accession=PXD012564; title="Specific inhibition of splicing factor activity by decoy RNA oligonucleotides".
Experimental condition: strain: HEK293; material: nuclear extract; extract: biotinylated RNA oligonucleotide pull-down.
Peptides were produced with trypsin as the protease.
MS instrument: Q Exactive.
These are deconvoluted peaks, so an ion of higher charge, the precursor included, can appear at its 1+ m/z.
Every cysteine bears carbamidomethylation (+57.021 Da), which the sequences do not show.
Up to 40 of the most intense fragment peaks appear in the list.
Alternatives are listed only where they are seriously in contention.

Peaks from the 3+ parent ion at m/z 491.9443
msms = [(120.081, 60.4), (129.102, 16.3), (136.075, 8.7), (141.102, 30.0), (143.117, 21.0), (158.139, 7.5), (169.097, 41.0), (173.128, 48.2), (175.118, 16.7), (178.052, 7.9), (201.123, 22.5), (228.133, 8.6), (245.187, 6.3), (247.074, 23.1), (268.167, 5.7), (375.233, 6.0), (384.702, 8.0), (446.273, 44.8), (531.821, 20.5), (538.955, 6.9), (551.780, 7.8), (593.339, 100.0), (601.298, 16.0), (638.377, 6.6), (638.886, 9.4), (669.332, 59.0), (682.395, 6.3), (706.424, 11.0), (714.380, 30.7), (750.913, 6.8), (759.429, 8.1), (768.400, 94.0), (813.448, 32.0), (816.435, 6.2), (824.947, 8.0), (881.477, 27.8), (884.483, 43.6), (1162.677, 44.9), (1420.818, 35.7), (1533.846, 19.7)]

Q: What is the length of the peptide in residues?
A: The peptide is 13 residues long.

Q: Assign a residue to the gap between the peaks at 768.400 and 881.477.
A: Subtraction gives 113.077, which matches the residue mass of leucine or isoleucine (L/I) (113.084).

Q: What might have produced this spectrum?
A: TQRPADVIFATVR, firm

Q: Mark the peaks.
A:
593.34,y5+
768.40,b7+
120.08,Imm-F
669.33,b6+
173.13,internal TV-CO
446.27,y4+
169.10,internal PA
141.10,internal PA-CO
881.48,b8+
201.12,internal TV
175.12,y1+
706.42,y6+
384.70,b7++
375.23,y3+

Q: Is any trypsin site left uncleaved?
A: It has none.